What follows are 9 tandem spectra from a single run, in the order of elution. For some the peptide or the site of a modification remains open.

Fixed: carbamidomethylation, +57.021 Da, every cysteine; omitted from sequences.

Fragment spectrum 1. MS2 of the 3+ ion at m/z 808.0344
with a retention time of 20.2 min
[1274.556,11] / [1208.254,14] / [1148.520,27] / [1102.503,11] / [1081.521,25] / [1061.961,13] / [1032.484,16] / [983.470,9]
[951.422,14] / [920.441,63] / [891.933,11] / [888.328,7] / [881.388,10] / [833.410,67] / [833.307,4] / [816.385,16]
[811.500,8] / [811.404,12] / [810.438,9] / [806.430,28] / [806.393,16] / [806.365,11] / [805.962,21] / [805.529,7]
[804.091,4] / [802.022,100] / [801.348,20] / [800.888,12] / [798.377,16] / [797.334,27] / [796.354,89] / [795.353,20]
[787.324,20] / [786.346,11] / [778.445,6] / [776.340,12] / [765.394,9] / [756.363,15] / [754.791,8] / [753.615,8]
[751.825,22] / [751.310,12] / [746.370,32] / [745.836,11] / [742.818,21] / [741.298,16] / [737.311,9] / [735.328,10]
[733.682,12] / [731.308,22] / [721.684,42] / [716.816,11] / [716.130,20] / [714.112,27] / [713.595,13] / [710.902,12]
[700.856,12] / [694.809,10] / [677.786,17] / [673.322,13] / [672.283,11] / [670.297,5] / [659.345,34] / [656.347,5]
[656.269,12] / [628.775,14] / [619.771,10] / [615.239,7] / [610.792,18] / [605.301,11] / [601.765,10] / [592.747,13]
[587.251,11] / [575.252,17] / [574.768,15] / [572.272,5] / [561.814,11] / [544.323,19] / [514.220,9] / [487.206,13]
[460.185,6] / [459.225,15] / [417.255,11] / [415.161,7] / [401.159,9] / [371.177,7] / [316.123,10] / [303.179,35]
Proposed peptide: AGTEN[+0.9840]GRPSSSSAANNSSSDQIQR, leaning, 65%
Observed mass: 2421.081 Da
Assigned peaks:
303.179 → y_2
544.323 → y_4
659.345 → y_5
746.370 → y_6
833.410 → y_7
920.441 → y_8
1148.520 → y_10
574.768 → y_10²⁺
776.340 → y_15²⁺
1032.484 → y_20²⁺
1274.556 → b_14
694.809 → b_15²⁺
751.825 → b_16²⁺
795.353 → b_17²⁺
816.385 → y_7-NH3
601.765 → y_11-NH3²⁺
514.220 → b_11-H2O²⁺
628.775 → b_14-H2O²⁺
742.818 → b_16-H2O²⁺
786.346 → b_17-H2O²⁺
802.022 → precursor-H2O³⁺
316.123 → internal-NNS

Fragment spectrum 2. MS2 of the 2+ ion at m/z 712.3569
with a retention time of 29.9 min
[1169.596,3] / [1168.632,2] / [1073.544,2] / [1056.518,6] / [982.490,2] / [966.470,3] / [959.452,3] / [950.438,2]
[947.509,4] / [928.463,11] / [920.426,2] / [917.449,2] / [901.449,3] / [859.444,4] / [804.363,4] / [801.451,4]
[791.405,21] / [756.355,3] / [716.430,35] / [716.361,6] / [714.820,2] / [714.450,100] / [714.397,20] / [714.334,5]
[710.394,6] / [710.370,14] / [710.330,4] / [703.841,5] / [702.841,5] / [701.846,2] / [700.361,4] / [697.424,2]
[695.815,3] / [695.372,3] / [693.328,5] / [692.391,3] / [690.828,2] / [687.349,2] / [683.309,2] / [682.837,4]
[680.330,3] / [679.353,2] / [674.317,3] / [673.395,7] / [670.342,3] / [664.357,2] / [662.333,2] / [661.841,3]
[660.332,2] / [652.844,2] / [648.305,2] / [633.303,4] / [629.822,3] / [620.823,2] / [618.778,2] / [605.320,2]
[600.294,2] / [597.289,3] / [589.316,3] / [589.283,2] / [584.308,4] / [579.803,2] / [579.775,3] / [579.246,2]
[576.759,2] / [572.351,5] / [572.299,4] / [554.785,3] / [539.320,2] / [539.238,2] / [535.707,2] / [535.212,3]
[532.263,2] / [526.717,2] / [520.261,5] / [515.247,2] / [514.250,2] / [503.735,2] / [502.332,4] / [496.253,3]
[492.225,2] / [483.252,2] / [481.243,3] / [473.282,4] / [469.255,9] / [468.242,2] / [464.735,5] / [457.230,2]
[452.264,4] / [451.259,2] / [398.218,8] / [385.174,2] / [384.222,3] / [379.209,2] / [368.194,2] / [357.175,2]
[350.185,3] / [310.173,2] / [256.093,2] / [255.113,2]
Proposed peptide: [+26.0157]-NNLQHPNEYIR, leaning, 80%
Observed mass: 1422.699 Da
Assigned peaks:
451.259 → y_3
791.405 → y_6
928.463 → y_7
464.735 → y_7²⁺
1056.518 → y_8
1169.596 → y_9
255.113 → b_2
368.194 → b_3
496.253 → b_4
633.303 → b_5
520.261 → y_8-NH3²⁺
350.185 → b_3-H2O
357.175 → b_6-NH3²⁺
703.841 → precursor-NH3²⁺

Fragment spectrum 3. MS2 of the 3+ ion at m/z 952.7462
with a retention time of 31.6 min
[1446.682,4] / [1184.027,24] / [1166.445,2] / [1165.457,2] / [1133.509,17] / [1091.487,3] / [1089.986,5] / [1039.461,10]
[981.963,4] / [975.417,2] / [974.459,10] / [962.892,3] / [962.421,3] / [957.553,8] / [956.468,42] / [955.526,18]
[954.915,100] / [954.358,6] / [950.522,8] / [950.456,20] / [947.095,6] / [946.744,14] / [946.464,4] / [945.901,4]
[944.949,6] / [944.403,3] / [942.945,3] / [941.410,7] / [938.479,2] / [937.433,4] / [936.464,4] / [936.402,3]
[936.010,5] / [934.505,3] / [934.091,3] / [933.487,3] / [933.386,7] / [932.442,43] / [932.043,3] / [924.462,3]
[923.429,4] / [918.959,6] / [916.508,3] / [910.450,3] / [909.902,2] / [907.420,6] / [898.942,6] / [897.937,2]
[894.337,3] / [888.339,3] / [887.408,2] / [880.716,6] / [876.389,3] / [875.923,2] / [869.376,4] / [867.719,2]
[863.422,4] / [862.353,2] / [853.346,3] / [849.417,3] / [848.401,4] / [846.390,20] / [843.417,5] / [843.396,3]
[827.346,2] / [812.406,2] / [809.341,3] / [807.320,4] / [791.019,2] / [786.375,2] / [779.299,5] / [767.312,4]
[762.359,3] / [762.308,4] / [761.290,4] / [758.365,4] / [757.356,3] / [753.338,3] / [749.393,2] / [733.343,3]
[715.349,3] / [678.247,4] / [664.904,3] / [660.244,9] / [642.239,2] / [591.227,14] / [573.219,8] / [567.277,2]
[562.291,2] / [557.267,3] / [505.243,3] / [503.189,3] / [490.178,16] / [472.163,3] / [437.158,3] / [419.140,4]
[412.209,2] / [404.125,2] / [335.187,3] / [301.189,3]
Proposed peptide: DTSDATSTDN[+0.9840]GVPESAEKPVQM[+15.9949]ETDSK, fairly confident, 85%
Precursor error: +1.0 ppm | Observed mass: 2855.217 Da
Assigned peaks:
733.343 → y_13²⁺
846.390 → y_15²⁺
981.963 → y_18²⁺
1039.461 → y_19²⁺
1089.986 → y_20²⁺
1133.509 → y_21²⁺
1184.027 → y_22²⁺
880.716 → y_25³⁺
419.140 → b_4
490.178 → b_5
591.227 → b_6
678.247 → b_7
779.299 → b_8
894.337 → b_9
1165.457 → b_12
936.402 → y_8-NH3
887.408 → y_16-NH3²⁺
472.163 → b_5-H2O
573.219 → b_6-H2O
660.244 → b_7-H2O
761.290 → b_8-H2O
946.744 → precursor-H2O³⁺

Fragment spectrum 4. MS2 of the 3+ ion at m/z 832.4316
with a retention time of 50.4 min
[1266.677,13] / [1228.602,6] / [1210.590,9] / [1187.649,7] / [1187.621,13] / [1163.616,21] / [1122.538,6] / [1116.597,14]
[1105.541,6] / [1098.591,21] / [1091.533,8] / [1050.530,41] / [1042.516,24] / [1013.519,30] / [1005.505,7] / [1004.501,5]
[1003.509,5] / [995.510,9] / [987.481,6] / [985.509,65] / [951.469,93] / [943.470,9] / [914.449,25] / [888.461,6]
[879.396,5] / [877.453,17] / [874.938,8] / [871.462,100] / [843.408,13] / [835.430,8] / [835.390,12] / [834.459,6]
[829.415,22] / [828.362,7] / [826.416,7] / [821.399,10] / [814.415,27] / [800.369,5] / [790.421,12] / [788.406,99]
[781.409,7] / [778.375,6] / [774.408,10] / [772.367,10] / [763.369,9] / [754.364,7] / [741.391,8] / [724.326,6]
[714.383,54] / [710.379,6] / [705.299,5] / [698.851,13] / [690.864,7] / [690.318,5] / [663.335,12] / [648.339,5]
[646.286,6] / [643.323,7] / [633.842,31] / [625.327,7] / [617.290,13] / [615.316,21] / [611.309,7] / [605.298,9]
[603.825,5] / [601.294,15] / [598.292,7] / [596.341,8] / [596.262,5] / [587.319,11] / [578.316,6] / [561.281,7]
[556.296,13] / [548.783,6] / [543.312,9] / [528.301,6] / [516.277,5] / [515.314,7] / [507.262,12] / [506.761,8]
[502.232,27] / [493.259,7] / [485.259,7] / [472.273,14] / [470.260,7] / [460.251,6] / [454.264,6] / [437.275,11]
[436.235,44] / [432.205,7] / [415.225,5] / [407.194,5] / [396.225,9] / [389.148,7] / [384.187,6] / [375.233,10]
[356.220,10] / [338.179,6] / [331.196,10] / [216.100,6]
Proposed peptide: LLEEASEAAVTNPALNPNGEVVTR via the M+1 peak, confident, 99%
Observed mass: 2494.273 Da (M+1 peak)
Assigned peaks:
375.233 → y_3
774.408 → y_7
871.462 → y_8
436.235 → y_8²⁺
985.509 → y_9
493.259 → y_9²⁺
1098.591 → y_10
1266.677 → y_12
633.842 → y_12²⁺
690.864 → y_13²⁺
741.391 → y_14²⁺
1005.505 → y_20²⁺
356.220 → b_3
485.259 → b_4
556.296 → b_5
643.323 → b_6
772.367 → b_7
843.408 → b_8
914.449 → b_9
1013.519 → b_10
1228.602 → b_12
625.327 → b_6-H2O
754.364 → b_7-H2O
995.510 → b_10-H2O
1210.590 → b_12-H2O
528.301 → a_5
826.416 → precursor-NH3³⁺
384.187 → internal-TNPA
396.225 → internal-NPAL

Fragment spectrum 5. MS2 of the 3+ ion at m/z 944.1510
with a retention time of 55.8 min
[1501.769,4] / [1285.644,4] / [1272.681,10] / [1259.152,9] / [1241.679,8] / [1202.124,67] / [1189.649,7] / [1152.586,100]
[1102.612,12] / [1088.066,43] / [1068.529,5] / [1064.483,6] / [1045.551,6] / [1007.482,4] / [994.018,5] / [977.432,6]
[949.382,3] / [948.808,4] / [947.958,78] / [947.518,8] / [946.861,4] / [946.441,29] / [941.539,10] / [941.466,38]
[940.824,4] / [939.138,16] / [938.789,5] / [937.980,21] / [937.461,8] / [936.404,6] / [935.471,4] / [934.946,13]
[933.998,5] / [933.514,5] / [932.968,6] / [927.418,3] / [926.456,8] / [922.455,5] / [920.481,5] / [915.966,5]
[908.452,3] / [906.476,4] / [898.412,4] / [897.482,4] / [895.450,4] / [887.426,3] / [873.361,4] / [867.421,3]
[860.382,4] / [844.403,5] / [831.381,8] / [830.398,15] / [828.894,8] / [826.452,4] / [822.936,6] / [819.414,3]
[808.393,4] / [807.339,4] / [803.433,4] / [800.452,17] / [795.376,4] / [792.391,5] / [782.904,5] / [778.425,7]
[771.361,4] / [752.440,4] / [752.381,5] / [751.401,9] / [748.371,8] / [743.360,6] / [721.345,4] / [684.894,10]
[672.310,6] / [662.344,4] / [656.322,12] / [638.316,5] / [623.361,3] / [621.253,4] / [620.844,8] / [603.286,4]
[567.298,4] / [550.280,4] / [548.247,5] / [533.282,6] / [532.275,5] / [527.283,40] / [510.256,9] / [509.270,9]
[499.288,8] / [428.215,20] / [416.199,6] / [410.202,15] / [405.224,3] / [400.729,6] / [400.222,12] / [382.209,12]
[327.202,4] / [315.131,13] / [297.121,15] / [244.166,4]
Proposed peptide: EANLVESTLETSGMKPTELPSVSSVPK, fairly confident, 90%
Precursor error: -0.2 ppm | Observed mass: 2829.431 Da
Assigned peaks:
244.166 → y_2
800.452 → y_8
400.729 → y_8²⁺
620.844 → y_12²⁺
684.894 → y_13²⁺
994.018 → y_19²⁺
1088.066 → y_21²⁺
1152.586 → y_22²⁺
1202.124 → y_23²⁺
315.131 → b_3
428.215 → b_4
527.283 → b_5
656.322 → b_6
743.360 → b_7
844.403 → b_8
499.288 → y_5-H2O
297.121 → b_3-H2O
410.202 → b_4-H2O
509.270 → b_5-H2O
510.256 → b_5-NH3
638.316 → b_6-H2O
1068.529 → b_10-H2O
1007.482 → b_19-NH3²⁺
1285.644 → b_25-NH3²⁺
400.222 → a_4
327.202 → internal-NLV

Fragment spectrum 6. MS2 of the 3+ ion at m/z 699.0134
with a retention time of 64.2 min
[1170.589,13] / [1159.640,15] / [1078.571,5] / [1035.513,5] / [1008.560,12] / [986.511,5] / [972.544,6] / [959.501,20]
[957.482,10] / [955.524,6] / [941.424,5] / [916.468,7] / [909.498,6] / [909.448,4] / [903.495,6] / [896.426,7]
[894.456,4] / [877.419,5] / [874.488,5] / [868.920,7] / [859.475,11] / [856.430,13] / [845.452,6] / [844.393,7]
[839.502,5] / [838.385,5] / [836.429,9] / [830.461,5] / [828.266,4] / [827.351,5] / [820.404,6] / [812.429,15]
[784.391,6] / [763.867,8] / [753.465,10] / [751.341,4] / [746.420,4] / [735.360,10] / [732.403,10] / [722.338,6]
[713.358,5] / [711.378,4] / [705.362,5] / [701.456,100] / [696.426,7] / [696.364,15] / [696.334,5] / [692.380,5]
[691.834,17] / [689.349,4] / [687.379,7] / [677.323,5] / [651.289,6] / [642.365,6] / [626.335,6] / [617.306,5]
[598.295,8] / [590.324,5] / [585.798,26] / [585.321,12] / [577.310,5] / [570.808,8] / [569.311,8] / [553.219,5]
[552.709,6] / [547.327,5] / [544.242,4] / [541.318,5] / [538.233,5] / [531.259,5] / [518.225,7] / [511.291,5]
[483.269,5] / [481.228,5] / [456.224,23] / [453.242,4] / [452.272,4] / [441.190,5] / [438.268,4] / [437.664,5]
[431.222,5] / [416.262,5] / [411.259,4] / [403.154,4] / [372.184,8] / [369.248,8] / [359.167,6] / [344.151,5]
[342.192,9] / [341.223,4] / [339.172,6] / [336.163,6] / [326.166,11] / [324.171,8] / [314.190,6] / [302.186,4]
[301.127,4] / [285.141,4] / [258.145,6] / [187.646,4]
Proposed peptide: [+42.0106]-IWNLGSPDPNFTLDAHQK, fairly confident, 85%
Precursor error: +0.6 ppm | Observed mass: 2094.018 Da
Assigned peaks:
483.269 → y_4
598.295 → y_5
711.378 → y_6
812.429 → y_7
959.501 → y_8
1170.589 → y_10
585.798 → y_10²⁺
691.834 → y_12²⁺
735.360 → y_13²⁺
763.867 → y_14²⁺
820.404 → y_15²⁺
877.419 → y_16²⁺
456.224 → b_3
569.311 → b_4
626.335 → b_5
713.358 → b_6
258.145 → y_2-NH3
868.920 → y_16-NH3²⁺
324.171 → b_2-H2O
696.334 → b_6-NH3
314.190 → a_2

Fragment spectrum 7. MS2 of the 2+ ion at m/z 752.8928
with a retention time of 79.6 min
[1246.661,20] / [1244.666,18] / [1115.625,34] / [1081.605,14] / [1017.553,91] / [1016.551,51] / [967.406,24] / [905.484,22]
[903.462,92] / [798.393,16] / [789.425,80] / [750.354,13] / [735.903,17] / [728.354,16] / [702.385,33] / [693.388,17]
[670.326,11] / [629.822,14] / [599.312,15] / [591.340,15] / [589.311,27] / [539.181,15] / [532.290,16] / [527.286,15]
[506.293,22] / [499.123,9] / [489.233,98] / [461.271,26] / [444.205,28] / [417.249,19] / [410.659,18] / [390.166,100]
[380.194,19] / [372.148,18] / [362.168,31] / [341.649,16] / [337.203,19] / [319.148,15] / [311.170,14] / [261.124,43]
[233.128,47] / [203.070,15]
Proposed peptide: [+42.0106]-AFEVLNSLEVWR, fairly confident, 85%
Precursor error: -0.8 ppm | Observed mass: 1503.771 Da
Assigned peaks:
589.311 → y_4
702.385 → y_5
789.425 → y_6
903.462 → y_7
1016.551 → y_8
1115.625 → y_9
1244.666 → y_10
261.124 → b_2
390.166 → b_3
489.233 → b_4
233.128 → a_2
362.168 → a_3

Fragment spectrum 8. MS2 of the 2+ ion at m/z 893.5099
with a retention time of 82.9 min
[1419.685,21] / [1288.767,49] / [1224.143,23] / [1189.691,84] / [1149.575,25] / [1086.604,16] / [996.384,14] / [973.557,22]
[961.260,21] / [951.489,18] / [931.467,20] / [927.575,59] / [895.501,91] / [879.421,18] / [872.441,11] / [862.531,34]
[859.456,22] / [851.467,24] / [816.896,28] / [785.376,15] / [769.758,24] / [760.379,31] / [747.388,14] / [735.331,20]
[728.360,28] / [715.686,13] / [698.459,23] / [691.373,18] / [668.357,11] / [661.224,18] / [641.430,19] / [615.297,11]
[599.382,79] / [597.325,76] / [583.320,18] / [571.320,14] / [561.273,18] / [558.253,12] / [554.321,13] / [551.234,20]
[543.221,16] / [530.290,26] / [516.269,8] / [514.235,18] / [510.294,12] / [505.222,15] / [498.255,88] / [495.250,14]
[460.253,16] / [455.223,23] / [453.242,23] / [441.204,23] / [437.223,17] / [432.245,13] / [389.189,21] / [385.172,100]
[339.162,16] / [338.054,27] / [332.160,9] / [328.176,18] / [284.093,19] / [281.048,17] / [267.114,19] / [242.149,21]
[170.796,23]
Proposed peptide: [+42.0106]-DNILVYVTQVPTLLR, fairly confident, 90%
Precursor error: +0.9 ppm | Observed mass: 1785.005 Da
Assigned peaks:
599.382 → y_5
698.459 → y_6
927.575 → y_8
1189.691 → y_10
1288.767 → y_11
385.172 → b_3
498.255 → b_4
597.325 → b_5
760.379 → b_6
859.456 → b_7

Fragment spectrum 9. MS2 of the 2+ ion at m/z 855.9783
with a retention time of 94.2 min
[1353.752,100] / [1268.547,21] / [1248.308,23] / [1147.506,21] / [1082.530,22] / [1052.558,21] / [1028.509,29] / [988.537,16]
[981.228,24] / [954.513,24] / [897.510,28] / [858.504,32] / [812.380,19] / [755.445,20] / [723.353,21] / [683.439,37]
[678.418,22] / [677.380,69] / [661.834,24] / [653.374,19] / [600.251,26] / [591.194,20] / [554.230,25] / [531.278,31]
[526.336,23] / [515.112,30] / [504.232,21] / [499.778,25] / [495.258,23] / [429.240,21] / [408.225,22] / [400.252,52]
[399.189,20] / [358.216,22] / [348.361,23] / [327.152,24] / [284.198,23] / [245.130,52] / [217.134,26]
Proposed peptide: [+26.0157]-FALPVEDMVLGLPVGK, tentative, 40%
Observed mass: 1709.942 Da
Assigned peaks:
400.252 → y_4
683.439 → y_7
1353.752 → y_13
677.380 → y_13²⁺
245.130 → b_2
358.216 → b_3
1028.509 → b_9
217.134 → a_2
284.198 → internal-LGL

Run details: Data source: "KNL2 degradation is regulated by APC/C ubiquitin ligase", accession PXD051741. This one is from Arabidopsis thaliana. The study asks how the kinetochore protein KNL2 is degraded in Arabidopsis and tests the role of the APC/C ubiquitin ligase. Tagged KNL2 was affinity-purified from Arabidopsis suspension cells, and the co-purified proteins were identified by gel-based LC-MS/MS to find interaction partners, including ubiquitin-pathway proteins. Recorded for this sample: extract: IgG bead affinity purification, in-gel tryptic digest. enzyme=trypsin. The mass spectrometer was maXis.